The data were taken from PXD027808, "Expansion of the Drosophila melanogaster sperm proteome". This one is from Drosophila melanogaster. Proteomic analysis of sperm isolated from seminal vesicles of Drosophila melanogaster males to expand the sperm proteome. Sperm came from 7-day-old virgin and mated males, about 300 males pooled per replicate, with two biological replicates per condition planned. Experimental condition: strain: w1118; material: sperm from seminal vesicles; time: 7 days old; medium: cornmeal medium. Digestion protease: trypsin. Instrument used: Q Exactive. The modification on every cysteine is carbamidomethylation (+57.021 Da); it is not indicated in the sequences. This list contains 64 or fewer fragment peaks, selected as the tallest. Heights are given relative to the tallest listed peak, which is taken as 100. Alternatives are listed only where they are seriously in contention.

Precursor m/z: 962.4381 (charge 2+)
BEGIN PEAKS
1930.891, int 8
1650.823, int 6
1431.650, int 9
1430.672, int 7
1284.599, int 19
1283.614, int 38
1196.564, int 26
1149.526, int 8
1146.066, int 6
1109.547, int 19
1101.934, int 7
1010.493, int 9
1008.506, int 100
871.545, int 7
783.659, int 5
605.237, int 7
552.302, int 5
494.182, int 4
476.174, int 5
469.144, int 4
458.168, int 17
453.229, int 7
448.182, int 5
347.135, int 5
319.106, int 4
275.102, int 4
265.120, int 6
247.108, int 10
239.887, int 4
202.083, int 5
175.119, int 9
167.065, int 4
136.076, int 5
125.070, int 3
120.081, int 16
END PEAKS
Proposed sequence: EYNSFSSTPMDLVMFR
Conf.: 99%
Molecular formula: C85H126N20O27S2 | Mass error: +3.8 ppm | Matched intensity: 64% | Bond coverage: 8 of 15 | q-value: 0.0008 | From protein: Dynein, axonemal, heavy chain 3, isoform D (Dnah3, Q9VZ77) | Position in protein: 2612-2627 | Precursor neutral mass: 1922.862 Da
Marked peaks: 120.081: imm F, 136.076: imm Y, 175.119: y1+, 202.083: NS internal, 265.120: a2+, 275.102: b2-H2O+, 453.229: y3+, 476.174: b4-H2O+, 494.182: b4+, 552.302: y4+, 1008.506: y8+, 1109.547: y9+, 1196.564: y10+, 1283.614: y11+, 1430.672: y12+